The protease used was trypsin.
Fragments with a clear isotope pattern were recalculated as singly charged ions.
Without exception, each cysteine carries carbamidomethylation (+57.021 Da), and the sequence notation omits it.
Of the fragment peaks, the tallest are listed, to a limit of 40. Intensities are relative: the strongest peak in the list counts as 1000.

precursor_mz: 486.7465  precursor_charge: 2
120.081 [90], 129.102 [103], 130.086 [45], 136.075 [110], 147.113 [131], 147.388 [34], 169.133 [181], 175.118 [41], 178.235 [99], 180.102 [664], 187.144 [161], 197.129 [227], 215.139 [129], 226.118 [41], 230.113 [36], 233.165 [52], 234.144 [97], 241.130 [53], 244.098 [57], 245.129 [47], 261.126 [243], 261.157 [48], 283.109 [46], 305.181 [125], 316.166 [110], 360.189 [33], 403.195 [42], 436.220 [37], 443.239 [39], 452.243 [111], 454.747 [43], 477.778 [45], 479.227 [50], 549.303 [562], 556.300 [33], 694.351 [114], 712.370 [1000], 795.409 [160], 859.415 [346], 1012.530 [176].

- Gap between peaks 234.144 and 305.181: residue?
  The step is 71.037; alanine (A) has residue mass 71.037 and matches it.

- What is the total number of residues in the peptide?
  Peptide length = 8 residues.

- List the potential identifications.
  LM(ox)YPFASK 0.99

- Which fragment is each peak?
  y(1) 147.113
y(2) 234.144
y(3) 305.181
y(5) 549.303
y(6) 712.370
b(2) 261.126
y(1)-H2O 129.102
y(1)-NH3 130.086
y(6)-H2O 694.351
b(2)-CH4SO 197.129
b(3)-CH4SO 360.189
parent-CH4SO^2 454.747
int(PF) 245.129
int(PFA) 316.166
int(PFAS) 403.195
int(YPFA) 479.227
Imm-F 120.081
Imm-Y 136.075

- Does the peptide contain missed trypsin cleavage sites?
  There are none.

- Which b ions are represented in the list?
  b2.

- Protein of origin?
  Transcription initiation factor IIB (LOC118281854, A0A2H1W5H6, Spodoptera frugiperda), residues 290 to 297; it is shared, with other genes numbering 1.